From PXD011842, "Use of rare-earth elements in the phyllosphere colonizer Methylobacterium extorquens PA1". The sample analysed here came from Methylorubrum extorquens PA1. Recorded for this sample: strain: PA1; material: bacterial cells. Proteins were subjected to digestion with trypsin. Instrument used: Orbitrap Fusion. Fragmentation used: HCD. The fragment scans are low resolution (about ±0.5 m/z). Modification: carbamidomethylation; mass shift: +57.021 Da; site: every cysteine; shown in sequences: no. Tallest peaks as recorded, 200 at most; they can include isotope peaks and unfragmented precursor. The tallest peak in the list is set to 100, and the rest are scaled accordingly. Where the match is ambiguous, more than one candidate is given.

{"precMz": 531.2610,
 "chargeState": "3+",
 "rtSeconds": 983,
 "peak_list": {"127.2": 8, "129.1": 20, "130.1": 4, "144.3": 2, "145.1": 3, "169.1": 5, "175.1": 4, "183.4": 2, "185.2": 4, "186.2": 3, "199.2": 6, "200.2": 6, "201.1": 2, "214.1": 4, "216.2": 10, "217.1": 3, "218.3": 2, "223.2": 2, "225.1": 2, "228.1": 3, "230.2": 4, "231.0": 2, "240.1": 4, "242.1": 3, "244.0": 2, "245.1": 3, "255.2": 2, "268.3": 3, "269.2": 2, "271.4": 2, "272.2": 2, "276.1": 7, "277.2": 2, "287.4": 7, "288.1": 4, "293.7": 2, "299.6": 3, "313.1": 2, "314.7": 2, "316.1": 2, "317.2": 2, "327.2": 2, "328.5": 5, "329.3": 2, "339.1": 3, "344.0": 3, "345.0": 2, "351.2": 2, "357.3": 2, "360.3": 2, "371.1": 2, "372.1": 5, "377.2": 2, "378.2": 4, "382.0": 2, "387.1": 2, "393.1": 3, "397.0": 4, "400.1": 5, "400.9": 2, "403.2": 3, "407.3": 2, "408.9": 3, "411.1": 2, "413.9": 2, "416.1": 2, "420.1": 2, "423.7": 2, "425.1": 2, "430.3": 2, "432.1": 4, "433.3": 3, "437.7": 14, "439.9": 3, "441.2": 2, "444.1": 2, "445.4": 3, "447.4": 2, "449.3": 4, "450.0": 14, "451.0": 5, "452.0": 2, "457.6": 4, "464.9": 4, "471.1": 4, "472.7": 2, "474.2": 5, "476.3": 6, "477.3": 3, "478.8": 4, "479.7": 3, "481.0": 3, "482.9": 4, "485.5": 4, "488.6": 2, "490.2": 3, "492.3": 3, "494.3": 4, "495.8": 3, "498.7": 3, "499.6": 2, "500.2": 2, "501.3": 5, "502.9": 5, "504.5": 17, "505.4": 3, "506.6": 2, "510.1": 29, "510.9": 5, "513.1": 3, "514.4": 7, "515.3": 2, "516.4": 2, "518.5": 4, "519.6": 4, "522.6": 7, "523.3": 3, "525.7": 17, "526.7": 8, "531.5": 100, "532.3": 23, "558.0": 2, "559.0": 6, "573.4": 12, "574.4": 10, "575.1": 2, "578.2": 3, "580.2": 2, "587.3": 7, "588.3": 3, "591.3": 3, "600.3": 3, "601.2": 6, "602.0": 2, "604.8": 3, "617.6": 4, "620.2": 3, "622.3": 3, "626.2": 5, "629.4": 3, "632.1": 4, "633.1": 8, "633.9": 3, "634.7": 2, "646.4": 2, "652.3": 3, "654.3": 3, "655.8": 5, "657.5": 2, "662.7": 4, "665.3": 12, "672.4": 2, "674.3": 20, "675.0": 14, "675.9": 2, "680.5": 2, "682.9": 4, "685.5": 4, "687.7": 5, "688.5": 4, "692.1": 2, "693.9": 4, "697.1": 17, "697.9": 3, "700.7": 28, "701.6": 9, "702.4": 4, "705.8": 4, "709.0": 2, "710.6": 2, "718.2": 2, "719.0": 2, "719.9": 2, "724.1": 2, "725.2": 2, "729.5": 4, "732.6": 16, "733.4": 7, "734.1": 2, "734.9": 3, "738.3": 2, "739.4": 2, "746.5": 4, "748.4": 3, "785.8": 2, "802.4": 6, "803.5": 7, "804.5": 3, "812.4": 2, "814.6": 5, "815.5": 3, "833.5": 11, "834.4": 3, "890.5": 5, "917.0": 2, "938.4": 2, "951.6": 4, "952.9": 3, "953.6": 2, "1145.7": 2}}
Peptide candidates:
1. KAEMIEM[+15.9949]RPSGGNR [60%]
2. KAEM[+15.9949]IEMRPSGGNR [40%]
The peaks do not settle the modification site.
Protein: Large ribosomal subunit assembly factor BipA (typA, A0A1S1P7R4)
Assignments, assuming the first:
mz,ion
175.1,y1
403.2,y4
490.2,y5
587.3,y6
890.5,y8
510.1,y9++
697.1,y12++
732.6,y13++
573.4,b5
287.4,b5++
652.3,b12++
700.7,b13-H2O++ or b13-NH3++
525.7,precursor-H2O+++
588.3,y6 isotope